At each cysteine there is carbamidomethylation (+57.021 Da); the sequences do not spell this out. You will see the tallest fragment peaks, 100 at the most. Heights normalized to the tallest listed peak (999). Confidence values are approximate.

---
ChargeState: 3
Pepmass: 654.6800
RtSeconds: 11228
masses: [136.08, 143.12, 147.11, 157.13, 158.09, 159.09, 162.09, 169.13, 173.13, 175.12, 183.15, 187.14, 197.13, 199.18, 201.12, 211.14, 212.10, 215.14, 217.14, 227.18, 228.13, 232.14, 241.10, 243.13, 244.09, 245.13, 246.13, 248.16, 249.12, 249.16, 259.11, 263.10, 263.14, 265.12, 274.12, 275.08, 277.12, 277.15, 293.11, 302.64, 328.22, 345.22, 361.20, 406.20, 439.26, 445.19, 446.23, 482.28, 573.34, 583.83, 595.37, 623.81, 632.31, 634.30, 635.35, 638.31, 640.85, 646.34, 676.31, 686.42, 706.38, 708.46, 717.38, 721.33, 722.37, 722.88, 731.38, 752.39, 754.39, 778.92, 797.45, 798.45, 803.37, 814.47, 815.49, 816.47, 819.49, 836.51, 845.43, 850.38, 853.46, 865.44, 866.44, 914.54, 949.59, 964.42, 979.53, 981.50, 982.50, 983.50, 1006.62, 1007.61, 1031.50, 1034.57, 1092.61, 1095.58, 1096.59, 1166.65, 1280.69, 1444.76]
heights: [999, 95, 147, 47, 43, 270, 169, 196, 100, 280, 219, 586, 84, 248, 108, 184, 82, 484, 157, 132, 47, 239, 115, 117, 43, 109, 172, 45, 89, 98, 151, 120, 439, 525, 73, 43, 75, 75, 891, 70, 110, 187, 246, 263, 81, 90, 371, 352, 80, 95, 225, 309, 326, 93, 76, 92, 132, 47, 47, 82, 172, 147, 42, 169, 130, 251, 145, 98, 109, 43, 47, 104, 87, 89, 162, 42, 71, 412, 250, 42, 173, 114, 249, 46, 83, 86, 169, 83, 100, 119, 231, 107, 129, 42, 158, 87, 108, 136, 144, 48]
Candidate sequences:
1) YELLYNCGIQLLHIGR, 0.99
Mods: only the fixed ones; Formula: C89H140N24O24S; Mass error: -0.6 ppm; Intensity explained: 33%; Cleavages seen: 12 of 15; Protein match: CCR4-NOT transcription complex subunit 10 (CNOT10, Q9H9A5); Location: 355-370
Peaks accounted for:
- 136.08: Imm-Y
- 293.11: b2
- 265.12: a2
- 836.51: y7
- 482.28: y4
- 175.12: y1
- 406.20: b3
- 232.14: y2
- 1006.62: y9
- 595.37: y5
- 345.22: y3
- 1280.69: y11
- 1166.65: y10
- 640.85: y11^2+
- 583.83: y10^2+
- 445.19: NCGI internal
- 949.59: y8
- 819.49: y7-NH3
- 778.92: y13^2+
- 158.09: y1-NH3

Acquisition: The sample material stems from Homo sapiens. Experimental condition: strain: OVISE; material: cultured cells; genotype: ARID1A mutant with tet-inducible wild-type ARID1A; treatment: doxycycline (ARID1A induction); dose: 1 µg/ml; time: 96 h; medium: RPMI 1640 with 10% fetal calf serum. The digesting enzyme was trypsin. How were the ions fragmented? By HCD.